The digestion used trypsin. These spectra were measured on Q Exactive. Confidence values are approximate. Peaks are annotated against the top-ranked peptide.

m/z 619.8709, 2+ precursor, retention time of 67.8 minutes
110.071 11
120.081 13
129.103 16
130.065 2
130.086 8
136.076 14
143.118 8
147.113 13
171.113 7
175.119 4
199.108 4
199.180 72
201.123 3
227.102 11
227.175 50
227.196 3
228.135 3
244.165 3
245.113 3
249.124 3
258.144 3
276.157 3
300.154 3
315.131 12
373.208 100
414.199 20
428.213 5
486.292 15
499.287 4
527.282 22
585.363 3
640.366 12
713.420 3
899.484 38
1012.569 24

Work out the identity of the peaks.
147.113 is y1 | 276.157 is y2 | 373.208 is y3 | 486.292 is y4 | 585.363 is y5 | 713.420 is y6 | 899.484 is y8 | 1012.569 is y9 | 227.175 is b2 | 129.103 is y1-H2O | 130.086 is y1-NH3 | 258.144 is y2-H2O | 199.180 is a2 | 143.118 is int(IG-CO) | 171.113 is int(IG) | 199.108 is int(PE-CO) | 227.102 is int(PE) | 228.135 is int(QV) | 300.154 is int(IGE) | 315.131 is int(GEQ) | 414.199 is int(GEQV) | 428.213 is int(IGEQ)

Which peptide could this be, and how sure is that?
LLIGEQVIPEK
Estimated probability: 99%
Other candidates: none

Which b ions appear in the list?
b2.

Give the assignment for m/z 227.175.
m/z 227.175, ion b2, the first 2 residues (LL), charge 1+.